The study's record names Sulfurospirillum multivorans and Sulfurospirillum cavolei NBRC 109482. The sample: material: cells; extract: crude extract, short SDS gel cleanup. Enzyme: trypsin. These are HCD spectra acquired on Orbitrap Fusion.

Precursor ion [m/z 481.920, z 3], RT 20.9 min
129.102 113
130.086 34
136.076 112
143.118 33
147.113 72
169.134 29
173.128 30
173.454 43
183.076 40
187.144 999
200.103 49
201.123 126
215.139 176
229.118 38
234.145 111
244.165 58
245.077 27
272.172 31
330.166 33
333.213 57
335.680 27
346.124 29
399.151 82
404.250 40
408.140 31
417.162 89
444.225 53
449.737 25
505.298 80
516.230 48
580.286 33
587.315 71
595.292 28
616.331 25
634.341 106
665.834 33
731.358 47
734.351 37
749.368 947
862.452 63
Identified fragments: 129.102 (y1-H2O), 130.086 (y1-NH3), 147.113 (y1), 444.225 (y12^3), 665.834 (y12^2)
Top hit: LPDNSEASK[+57.0215]QAVK (confidence 30%)
Measured neutral mass: 1442.738 Da